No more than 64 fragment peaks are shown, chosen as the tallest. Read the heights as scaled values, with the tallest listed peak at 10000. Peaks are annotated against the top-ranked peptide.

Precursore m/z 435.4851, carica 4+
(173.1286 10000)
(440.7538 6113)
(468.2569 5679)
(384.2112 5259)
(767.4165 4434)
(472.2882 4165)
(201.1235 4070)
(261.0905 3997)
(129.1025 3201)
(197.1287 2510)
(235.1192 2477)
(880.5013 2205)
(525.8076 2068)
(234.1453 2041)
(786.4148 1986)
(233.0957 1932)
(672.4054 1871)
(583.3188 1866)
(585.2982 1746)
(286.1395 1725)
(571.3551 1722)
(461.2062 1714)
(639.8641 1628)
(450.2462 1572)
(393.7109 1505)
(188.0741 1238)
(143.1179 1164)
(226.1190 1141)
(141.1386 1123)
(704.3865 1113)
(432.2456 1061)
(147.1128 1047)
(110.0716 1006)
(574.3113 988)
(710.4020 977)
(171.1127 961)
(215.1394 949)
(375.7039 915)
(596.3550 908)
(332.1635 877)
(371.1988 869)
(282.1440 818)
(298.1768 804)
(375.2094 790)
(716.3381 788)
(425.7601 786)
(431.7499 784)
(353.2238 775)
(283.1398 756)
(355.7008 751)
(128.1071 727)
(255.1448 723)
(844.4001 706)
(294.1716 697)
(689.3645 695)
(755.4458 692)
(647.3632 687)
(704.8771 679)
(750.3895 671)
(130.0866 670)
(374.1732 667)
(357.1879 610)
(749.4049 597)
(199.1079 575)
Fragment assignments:
- 110.0716: imm. H
- 129.1025: y1-H2O
- 130.0866: y1-NH3
- 143.1179: int(GL-CO)
- 147.1128: y1
- 171.1127: int(GL)
- 173.1286: a2
- 201.1235: b2
- 226.1190: y4-NH3(2+)
- 233.0957: int(ME-CO)
- 234.1453: y2
- 235.1192: int(PH)
- 261.0905: int(ME)
- 286.1395: int(IDG)
- 294.1716: y8(3+)
- 332.1635: b3
- 355.7008: y6(2+)
- 374.1732: int(MEI)
- 375.2094: y7-H2O(2+)
- 384.2112: y7(2+)
- 431.7499: y8-H2O(2+)
- 432.2456: y8-NH3(2+)
- 440.7538: y8(2+)
- 450.2462: y4-H2O
- 461.2062: b4
- 468.2569: y4
- 525.8076: y10(2+)
- 574.3113: y11-H2O(2+)
- 583.3188: y11(2+)
- 596.3550: y5
- 639.8641: y12(2+)
- 704.3865: y13(2+)
- 710.4020: y6
- 749.4049: y7-H2O
- 750.3895: y7-NH3
- 767.4165: y7
- 880.5013: y8
Candidate peptides:
1) TVMEIDGLLGNKPHSK: confident, 99%
Modifications: none | Formula: C75H127N21O24S | Precursor error: +1.7 ppm | Explained intensity: 72% | Protein: Voltage-gated potassium channel subunit beta-3 (KCNAB3, O43448) | Species: Homo sapiens | Neutral mass: 1737.911 Da

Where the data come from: The sample was prepared from Homo sapiens. Fragmentation mode: HCD.